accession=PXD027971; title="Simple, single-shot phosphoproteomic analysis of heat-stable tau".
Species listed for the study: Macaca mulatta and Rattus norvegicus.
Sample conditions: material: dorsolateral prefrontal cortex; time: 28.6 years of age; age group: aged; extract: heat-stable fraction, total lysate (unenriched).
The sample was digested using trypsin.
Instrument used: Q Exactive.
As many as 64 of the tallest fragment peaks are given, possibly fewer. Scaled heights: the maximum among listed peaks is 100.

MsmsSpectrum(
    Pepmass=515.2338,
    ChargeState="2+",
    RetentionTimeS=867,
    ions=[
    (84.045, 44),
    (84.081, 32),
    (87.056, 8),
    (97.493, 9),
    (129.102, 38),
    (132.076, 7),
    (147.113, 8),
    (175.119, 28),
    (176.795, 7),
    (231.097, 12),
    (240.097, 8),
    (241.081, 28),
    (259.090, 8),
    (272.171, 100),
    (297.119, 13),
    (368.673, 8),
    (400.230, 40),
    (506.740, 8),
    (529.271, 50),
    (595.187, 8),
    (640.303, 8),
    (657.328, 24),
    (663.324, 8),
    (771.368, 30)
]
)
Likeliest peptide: EENQEQPR
Certainty: very high
Modified residues: none
Theoretical neutral mass: 1028.4523 Da
Bond coverage: 6 of 7
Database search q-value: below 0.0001
Residues whose order the peaks leave open: none
Assigned peaks:
  175.12 y_1
  272.17 y_2
  400.23 y_3
  529.27 y_4
  657.33 y_5
  771.37 y_6
  259.09 b_2
  640.30 y_5-NH3
  241.08 b_2-H2O
  231.10 a_2
  84.05 immonium E-H2O
  87.06 immonium N